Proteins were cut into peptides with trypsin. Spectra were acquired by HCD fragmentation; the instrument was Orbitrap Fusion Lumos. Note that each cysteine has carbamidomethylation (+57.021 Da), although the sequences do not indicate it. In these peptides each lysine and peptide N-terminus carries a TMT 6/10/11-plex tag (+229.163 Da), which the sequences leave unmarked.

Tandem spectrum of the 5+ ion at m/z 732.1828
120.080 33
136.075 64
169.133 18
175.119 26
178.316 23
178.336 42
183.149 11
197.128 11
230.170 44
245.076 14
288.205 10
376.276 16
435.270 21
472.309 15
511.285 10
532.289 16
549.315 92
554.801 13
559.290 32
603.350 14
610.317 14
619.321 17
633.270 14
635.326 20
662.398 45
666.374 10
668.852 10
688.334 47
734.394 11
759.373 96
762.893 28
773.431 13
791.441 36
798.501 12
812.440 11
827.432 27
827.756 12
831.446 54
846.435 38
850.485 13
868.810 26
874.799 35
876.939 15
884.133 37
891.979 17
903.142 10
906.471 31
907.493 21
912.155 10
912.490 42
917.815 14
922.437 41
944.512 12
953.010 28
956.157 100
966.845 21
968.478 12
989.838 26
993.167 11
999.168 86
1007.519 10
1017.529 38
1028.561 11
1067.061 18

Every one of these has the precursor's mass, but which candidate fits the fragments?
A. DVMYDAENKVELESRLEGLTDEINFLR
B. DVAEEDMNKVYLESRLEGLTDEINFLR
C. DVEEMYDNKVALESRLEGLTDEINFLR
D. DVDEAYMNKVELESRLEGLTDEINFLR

Choice D (DVDEAYMNKVELESRLEGLTDEINFLR). Per candidate, the matched b and y ions number 21 for A, 16 for B, 16 for C and 26 for D.

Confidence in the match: 99%
Peaks accounted for: immonium F 120.080; immonium Y 136.075; y1 175.119; whole tag 230.170; internal DE 245.076; y2 288.205; y3 435.270; internal NK 472.309; y4-NH3 532.289; y4 549.315; b3 559.290; internal MNK 603.350; y5 662.398; b4 688.334; b5 759.373; b9++ 762.893; y6-H2O 773.431; y6 791.441; b17+++ 827.432; b18+++ 846.435; y20+++ 868.810; b11++ 876.939; b19+++ 884.133; y7 906.471; y21+++ 912.490; b20+++ 917.815; b6 922.437; y16++ 953.010; b21+++ 956.157; y22+++ 966.845; b22+++ 999.168; y8 1007.519; y17++ 1017.529; y18++ 1067.061